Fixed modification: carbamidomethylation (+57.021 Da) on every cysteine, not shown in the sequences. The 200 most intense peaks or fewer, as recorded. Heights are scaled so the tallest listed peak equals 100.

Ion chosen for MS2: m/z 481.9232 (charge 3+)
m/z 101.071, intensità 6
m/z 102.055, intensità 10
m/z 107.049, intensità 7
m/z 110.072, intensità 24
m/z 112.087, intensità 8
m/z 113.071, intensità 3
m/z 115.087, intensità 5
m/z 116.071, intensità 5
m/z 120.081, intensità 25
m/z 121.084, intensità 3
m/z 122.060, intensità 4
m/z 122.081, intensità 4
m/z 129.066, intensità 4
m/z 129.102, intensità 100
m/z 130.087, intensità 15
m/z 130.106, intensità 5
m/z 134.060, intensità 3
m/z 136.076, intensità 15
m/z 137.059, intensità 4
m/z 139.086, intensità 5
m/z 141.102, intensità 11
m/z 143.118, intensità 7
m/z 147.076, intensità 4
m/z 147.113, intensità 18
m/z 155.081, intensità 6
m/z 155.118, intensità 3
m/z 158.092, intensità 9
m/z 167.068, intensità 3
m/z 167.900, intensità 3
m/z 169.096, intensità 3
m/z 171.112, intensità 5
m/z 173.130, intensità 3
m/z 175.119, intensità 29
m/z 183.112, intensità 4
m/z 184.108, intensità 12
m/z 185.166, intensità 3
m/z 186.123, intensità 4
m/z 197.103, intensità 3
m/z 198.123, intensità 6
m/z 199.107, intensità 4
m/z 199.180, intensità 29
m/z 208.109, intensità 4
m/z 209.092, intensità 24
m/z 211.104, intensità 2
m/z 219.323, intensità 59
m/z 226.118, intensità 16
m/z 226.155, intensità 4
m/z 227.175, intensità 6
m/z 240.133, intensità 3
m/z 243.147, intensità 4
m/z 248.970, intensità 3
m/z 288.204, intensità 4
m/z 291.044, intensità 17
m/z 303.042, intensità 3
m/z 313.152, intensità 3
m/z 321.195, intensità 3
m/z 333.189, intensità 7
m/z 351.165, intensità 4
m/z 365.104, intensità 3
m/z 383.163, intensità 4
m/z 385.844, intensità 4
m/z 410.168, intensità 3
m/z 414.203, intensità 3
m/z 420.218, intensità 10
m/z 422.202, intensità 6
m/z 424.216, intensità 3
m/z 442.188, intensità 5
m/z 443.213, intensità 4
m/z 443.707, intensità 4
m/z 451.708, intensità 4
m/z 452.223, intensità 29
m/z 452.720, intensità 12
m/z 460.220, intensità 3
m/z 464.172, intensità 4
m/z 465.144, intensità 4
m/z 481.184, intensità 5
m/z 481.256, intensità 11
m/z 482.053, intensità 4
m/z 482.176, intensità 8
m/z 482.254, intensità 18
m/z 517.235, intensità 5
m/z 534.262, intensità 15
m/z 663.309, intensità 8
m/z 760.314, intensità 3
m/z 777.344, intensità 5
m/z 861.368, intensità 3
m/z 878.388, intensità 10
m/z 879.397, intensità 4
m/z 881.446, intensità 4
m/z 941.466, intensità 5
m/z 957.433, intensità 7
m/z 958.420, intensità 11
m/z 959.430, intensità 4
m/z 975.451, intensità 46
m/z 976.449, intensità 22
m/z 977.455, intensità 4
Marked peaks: [(102.055, "immonium E"), (112.087, "immonium R-17"), (158.092, "y1-17"), (175.119, "y1"), (199.180, "a2"), (226.155, "b4-18^2"), (227.175, "b2"), (313.152, "int. PTN"), (333.189, "y3"), (420.218, "y4"), (517.235, "y5-17"), (534.262, "y5"), (663.309, "y6"), (760.314, "y7-17"), (777.344, "y7"), (861.368, "y8-17"), (878.388, "y8"), (879.397, "y8 M+1"), (957.433, "y9-18"), (958.420, "y9-17"), (959.430, "y9-17 M+1"), (975.451, "y9"), (976.449, "y9 M+1"), (977.455, "y9 M+2")]
Peptide call: LLNKPTNENSSAR
How sure: 99%
Theoretical neutral mass: 1442.7478 Da | Mass error: +0.0 ppm | Intensity explained: 29% | Backbone bonds with an ion: 9 of 12 | Protein match: Inhibitory regulator protein BUD2/CLA2 (BUD2, P33314) | Species: Saccharomyces cerevisiae | Precursor neutral mass: 1442.748 Da

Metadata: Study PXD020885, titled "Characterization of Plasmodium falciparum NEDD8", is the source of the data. Sample from Saccharomyces cerevisiae. Experimental condition: strain: BY4741; material: anti-HA immunoprecipitate of cell lysate; genotype: rub1 deletion expressing HA-tagged P. falciparum NEDD8; treatment: anti-HA immunoprecipitation; medium: YPD; extract: in-gel tryptic digest. Enzyme: trypsin. The measurements used Q Exactive HF as the mass spectrometer and HCD for fragmentation.